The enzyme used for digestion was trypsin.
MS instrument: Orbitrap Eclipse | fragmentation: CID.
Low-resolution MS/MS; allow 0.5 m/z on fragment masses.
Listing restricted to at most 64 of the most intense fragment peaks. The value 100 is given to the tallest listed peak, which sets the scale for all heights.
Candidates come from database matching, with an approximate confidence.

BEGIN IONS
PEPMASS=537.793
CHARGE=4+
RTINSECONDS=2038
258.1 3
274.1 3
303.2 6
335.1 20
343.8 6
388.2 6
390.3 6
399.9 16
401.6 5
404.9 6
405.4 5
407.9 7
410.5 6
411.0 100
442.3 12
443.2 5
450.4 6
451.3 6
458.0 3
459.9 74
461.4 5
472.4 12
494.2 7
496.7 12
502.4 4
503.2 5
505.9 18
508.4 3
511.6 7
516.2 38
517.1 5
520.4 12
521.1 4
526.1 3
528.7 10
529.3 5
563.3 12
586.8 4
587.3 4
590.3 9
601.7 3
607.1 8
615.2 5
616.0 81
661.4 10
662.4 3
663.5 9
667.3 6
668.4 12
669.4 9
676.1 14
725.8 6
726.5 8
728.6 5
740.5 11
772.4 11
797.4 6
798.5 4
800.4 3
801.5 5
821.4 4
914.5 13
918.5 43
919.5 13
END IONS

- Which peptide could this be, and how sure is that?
  (+304.21)-HLNEK(+304.21)PC(+57.02)AEAGSAR
Assignment confidence: 99%

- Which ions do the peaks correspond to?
  y(4)+ (390.3) | y(5)+ (461.4) | y(6)+ (590.3) | y(7)+ (661.4) | y(8)+ (821.4) | y(8)++ (411.0) | y(9)+ (918.5) | y(9)++ (459.9) | y(10)++ (676.1) | y(11)++ (740.5) | b(1)+ (442.3) | b(4)++ (399.9) | b(5)++ (616.0) | b(7)+++ (496.7) | b(8)+++ (520.4) | y(7)+ isotope (662.4) | y(9)+ isotope (919.5)

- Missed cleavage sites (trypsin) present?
  None.

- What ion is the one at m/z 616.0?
  m/z: 616.0 | Ion: b(5)++ | Description: the first 5 residues (HLNEK), charge 2+

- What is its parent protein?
  Transmembrane protein 41B (Tmem41b, Q8K1A5), residues 38 to 51.

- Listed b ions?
  b1, b4, b5, b7 and b8.